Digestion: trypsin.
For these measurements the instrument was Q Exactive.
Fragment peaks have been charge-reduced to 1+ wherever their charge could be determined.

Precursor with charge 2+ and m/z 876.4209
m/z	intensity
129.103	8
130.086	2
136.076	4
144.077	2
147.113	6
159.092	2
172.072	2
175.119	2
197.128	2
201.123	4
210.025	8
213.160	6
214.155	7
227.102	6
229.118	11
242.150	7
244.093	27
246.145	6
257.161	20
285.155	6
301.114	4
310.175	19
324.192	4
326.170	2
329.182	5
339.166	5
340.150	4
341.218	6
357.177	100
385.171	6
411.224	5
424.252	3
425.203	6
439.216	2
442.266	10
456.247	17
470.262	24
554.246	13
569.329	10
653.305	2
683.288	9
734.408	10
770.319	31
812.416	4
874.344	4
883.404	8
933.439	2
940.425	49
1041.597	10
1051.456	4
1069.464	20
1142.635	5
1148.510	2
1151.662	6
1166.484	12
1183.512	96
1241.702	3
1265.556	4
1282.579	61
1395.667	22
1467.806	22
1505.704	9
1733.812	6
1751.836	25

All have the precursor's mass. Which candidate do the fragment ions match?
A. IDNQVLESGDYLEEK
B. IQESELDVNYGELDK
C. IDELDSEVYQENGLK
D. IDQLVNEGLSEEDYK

Select D (IDQLVNEGLSEEDYK). The matched b and y ions number 5 for A, 2 for B, 2 for C and 17 for D.

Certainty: almost certain
Peak identities: 129.10 [y1-H2O]; 130.09 [y1-NH3]; 136.08 [imm. Y]; 147.11 [y1]; 201.12 [a2]; 213.16 [internal-LV]; 214.16 [internal-QL-CO]; 229.12 [b2]; 242.15 [internal-QL]; 244.09 [internal-DQ]; 301.11 [internal-NEG]; 310.18 [y2]; 329.18 [a3]; 339.17 [b3-H2O]; 340.15 [b3-NH3]; 341.22 [internal-QLV]; 357.18 [b3]; 425.20 [y3]; 442.27 [a4]; 456.25 [internal-DQLV]; 470.26 [b4]; 554.25 [y4]; 569.33 [b5]; 683.29 [y5]; 770.32 [y6]; 812.42 [b7]; 883.40 [y7]; 940.43 [y8]; 1051.46 [y9-H2O]; 1069.46 [y9]; 1166.48 [y10-NH3]; 1183.51 [y10]; 1265.56 [y11-NH3]; 1282.58 [y11]; 1395.67 [y12]; 1505.70 [y13-H2O]; 1751.84 [precursor]